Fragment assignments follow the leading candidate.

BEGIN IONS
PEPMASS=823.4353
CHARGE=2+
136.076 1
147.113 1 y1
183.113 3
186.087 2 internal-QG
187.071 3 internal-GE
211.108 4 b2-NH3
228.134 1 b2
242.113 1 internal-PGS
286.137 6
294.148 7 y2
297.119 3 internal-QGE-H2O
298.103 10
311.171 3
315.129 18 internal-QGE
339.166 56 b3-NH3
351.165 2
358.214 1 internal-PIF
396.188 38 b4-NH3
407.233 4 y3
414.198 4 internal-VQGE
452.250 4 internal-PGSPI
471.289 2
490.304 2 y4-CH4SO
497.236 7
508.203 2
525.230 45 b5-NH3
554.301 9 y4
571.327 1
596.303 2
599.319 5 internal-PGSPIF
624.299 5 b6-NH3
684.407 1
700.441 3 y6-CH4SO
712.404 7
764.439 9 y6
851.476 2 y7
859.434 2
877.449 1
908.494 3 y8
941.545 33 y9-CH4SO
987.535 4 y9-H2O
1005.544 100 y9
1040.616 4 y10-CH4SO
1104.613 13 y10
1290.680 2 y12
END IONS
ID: QVQGEVPGSPIFIM[Oxidation]K
Match confidence: firm
Runners-up: none
Mods: oxidation on M14 | Monoisotopic mass: 1644.8545 Da | Backbone bonds with an ion: 11 of 14 | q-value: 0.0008 | Order taken from the database: Q1-V2, G4-E5, P10-I11

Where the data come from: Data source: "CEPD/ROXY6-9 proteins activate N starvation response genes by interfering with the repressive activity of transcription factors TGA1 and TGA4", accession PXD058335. organism=Arabidopsis thaliana. Conditions of this sample: strain: Col-0; material: root; treatment: biotin 150 µM, 1 h; extract: streptavidin pull-down of biotinylated proteins. The proteins had been digested by trypsin. Measurements were performed with Q Exactive HF as the instrument. Note that fragments of known charge are reported as if singly charged.